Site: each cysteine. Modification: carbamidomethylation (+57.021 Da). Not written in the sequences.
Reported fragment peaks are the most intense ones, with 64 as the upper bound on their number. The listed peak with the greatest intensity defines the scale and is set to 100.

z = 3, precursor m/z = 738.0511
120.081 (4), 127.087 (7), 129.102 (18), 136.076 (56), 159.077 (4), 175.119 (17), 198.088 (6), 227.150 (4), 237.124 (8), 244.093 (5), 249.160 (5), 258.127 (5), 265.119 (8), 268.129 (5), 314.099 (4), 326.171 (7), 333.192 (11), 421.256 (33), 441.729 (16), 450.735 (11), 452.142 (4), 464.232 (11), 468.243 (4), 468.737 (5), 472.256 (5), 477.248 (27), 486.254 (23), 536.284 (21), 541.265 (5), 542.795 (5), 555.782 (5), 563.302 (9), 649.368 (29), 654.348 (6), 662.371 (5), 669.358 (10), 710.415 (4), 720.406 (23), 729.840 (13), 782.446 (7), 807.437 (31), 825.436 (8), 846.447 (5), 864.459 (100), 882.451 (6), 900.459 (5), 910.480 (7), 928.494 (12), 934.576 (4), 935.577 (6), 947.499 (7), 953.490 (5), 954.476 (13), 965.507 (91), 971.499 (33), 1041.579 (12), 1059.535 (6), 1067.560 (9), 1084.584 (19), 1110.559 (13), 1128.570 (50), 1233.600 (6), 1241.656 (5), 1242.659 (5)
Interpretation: KMK[Carbamyl]PLDGSALYTGSALDFVR, probability 85%
Modified residues: carbamylation on K3
Molecular formula: C98H158N26O30S
Monoisotopic mass: 2211.1358 Da
Precursor error: -2.0 ppm
Cleavages seen: 11 of 19
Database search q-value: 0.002
Protein's organism: Homo sapiens
Measured neutral mass: 2211.131 Da
Residues whose order the peaks leave open: K1-S8, F18-V19
What each peak is:
120.081 4 imm F
127.087 7 ?
129.102 18 ?
136.076 56 imm Y
159.077 4 internal SA
175.119 17 y1
198.088 6 ?
227.150 4 ?
237.124 8 internal YT-CO
244.093 5 ?
249.160 5 ?
258.127 5 ?
265.119 8 internal YT
268.129 5 ?
314.099 4 ?
326.171 7 internal PLD
333.192 11 ?
421.256 33 y3
441.729 16 b8-H2O^2+
450.735 11 b8^2+
452.142 4 ?
464.232 11 ?
468.243 4 ?
468.737 5 ?
472.256 5 ?
477.248 27 b9-H2O^2+
486.254 23 b9^2+
536.284 21 y4
541.265 5 internal PLDGSA
542.795 5 b10^2+
555.782 5 y10-H2O^2+
563.302 9 ?
649.368 29 y5
654.348 6 ?
662.371 5 ?
669.358 10 ?
710.415 4 ?
720.406 23 y6
729.840 13 ?
782.446 7 ?
807.437 31 y7
825.436 8 ?
846.447 5 y8-H2O
864.459 100 y8
882.451 6 b8-H2O
900.459 5 b8
910.480 7 ?
928.494 12 ?
934.576 4 ?
935.577 6 ?
947.499 7 y9-H2O
953.490 5 b9-H2O
954.476 13 b9-NH3
965.507 91 y9
971.499 33 b9
1041.579 12 ?
1059.535 6 ?
1067.560 9 b10-NH3
1084.584 19 b10
1110.559 13 y10-H2O
1128.570 50 y10
1233.600 6 ?
1241.656 5 y11
1242.659 5 y11 M+1

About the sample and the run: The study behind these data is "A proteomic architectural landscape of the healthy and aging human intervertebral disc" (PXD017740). Sample organism: Homo sapiens. Recorded for this sample: material: intervertebral disc; extract: 4M guanidine hydrochloride extract, tryptic peptides; fraction: high pH reversed-phase fraction 2. Digestion enzyme: trypsin. Mass spectrometer Orbitrap Fusion Lumos, fragmentation HCD.